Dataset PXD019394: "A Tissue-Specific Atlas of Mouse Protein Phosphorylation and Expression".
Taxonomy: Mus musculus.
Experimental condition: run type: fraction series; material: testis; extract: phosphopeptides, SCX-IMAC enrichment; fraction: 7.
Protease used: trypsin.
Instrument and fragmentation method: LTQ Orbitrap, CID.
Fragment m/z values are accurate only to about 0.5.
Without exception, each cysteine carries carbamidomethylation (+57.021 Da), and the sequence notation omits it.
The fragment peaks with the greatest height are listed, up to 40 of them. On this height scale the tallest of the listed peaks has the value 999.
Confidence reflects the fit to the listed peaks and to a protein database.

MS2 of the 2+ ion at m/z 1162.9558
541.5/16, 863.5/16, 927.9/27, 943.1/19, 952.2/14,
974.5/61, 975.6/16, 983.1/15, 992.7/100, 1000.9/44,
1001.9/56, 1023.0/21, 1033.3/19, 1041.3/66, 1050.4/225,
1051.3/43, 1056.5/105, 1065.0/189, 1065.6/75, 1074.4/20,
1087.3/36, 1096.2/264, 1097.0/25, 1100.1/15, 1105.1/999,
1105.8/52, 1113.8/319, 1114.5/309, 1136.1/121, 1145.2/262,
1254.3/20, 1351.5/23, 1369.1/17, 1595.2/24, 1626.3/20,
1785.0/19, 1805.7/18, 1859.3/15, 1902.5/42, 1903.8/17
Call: KPVSENS(ph)CS(ph)SDDEQSTGPIK
Chance of being right: 45%
Runners-up: KPVS(ph)ENSCS(ph)SDDEQSTGPIK (confidence 15%); KPVSENS(ph)CSS(ph)DDEQSTGPIK (confidence 10%); KPVSENSCS(ph)S(ph)DDEQSTGPIK (confidence 10%); none of these (confidence 20%)
Localization is not certain.
Measured neutral mass: 2323.897 Da
Assignments under the best match:
y9 974.5
y17++ 1000.9
y18++ 1050.4
b11 1351.5
y17-H3PO4 1902.5
y18-H3PO4++ 1001.9
parent-H3PO4++ 1113.8
y9 isotope 975.6